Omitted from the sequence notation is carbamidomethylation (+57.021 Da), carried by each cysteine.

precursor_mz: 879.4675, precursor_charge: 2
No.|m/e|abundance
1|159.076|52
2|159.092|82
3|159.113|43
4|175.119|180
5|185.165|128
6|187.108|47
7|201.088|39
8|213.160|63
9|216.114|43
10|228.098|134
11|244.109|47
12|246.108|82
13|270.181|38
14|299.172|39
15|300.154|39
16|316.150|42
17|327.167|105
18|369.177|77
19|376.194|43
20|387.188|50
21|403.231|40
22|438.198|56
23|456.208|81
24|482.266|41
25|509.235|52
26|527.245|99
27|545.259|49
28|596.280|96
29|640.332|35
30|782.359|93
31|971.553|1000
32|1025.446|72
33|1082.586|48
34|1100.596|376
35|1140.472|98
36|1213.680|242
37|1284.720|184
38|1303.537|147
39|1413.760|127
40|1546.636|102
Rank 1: SASVEALEPSTALVLDR (very strong)
Monoisotopic mass: 1756.9207 Da; Precursor mass error: -0.1 ppm; Matched intensity: 70%; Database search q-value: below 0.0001; From protein: Uncharacterized protein (FRAAL5839, Q0RDJ8); Location: 129-145; Measured neutral mass: 1756.920 Da; Residues whose order the peaks leave open: S1-A2, P9-V14, L15-D16
Annotated peaks:
175.119	y1 +R
403.231	y3 +LD
971.553	y9
1100.596	y10 +E
1213.680	y11 +L
1284.720	y12 +A
1413.760	y13 +E
159.076	b2 +SA
246.108	b3 +S
545.259	b6 +VEA
1082.586	y10-H2O
228.098	b3-H2O
327.167	b4-H2O
456.208	b5-H2O
527.245	b6-H2O
640.332	b7-H2O
159.113	int SV-CO
187.108	int SV
201.088	int EA
300.154	int VEA
316.150	int SVE
387.188	int ASVE
Probable co-eluting peptide: IVGWYDNEWGYSNR (2+), giving b2 213.160, b3 270.181, y3 376.194, y5 596.280, y6 782.359, y8 1025.446, y9 1140.472, y10 1303.537, y12 1546.636

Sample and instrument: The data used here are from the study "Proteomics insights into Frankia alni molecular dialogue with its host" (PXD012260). organism=Frankia alni ACN14a. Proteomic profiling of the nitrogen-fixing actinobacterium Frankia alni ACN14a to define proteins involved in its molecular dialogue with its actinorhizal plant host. Experimental condition: strain: ACN14a. The enzyme used for digestion was trypsin. Measurements were performed with Q Exactive as the instrument.